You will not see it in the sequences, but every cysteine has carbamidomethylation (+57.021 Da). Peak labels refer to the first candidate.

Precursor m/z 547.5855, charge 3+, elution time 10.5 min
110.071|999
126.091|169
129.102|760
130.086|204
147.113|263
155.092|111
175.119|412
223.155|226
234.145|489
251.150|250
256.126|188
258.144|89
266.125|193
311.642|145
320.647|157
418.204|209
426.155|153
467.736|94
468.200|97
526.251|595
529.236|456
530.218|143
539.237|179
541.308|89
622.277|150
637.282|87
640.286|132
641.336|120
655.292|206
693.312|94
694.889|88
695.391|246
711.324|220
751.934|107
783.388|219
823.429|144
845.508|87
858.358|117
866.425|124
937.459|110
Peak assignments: y1 (147.113), y2 (234.145), y4 (526.251), y5 (655.292), y6 (783.388), b2 (266.125), b3 (426.155), b4 (539.237), b5 (640.286), b5^2 (320.647), b6 (711.324), b7 (858.358), y1-H2O (129.102), y1-NH3 (130.086), y5-H2O (637.282), y7-CH4SO (866.425), y8-CH4SO (937.459), b5-H2O (622.277), b5-H2O^2 (311.642), b6-H2O (693.312), int(KE) (258.144), immonium H (110.071)
Leading candidate: HQCITAM(ox)KEYESK (prob. 99%)
Elemental formula: C68H109N19O24S2 | Error: +0.8 ppm | Organism: Homo sapiens | Measured neutral mass: 1639.735 Da | Order not fixed by the main ion series: H1-Q2, Y10-E11

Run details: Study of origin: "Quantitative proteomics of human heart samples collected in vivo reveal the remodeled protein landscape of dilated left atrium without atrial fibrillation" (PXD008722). Sample organism: Homo sapiens. Experimental condition: material: right atrium biopsy; clinical group: mitral valve regurgitation; fraction: 1. enzyme=trypsin. Mass spectrometer Q Exactive, fragmentation HCD.